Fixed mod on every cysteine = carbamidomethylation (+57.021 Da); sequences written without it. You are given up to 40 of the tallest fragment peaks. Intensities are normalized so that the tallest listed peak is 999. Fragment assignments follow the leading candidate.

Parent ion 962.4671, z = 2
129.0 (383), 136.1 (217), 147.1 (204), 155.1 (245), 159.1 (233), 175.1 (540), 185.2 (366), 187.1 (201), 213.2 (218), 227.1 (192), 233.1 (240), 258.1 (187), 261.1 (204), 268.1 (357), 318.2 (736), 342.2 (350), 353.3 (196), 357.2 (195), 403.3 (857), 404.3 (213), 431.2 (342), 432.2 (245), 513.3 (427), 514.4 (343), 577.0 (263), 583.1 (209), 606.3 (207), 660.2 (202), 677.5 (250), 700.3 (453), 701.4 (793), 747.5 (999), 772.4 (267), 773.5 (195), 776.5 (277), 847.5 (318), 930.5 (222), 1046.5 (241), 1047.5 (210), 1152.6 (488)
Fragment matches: y1+ (147.1) | y5+ (606.3) | y6+ (677.5) | y7+ (776.5) | y8+ (847.5) | y11+ (1152.6) | y11++ (577.0) | y14++ (747.5) | b2+ (261.1) | b3+ (318.2) | b4+ (431.2) | b7+ (772.4) | y1-H2O+ (129.0) | a2+ (233.1) | a4+ (403.3)
Match: YPGLPEDPAHAVAAEQMK
How sure: almost certain
Elemental formula: C85H130N22O27S
Precursor error: -0.0 ppm
Backbone bonds with an ion: 9 of 17
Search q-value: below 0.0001
From protein: Cys/Met metabolism pyridoxal-phosphate-dependent enzyme (MSMEI_2334, I7FZX1)
Organism: Mycolicibacterium smegmatis
Precursor neutral mass: 1922.920 Da
Residues whose order the peaks leave open: Y1-P2, P5-D7, P8-H10, A14-M17

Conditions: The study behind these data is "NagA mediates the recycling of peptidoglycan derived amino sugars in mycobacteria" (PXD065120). The origin of the sample is Mycolicibacterium smegmatis. Recorded for this sample: material: whole cells; medium: Middlebrook 7H9; time: mid-exponential phase (OD600 0.8); genotype: nagA deletion mutant. For digestion, trypsin was used. Source instrument: Orbitrap Fusion. The fragment scans are low resolution (about ±0.5 m/z).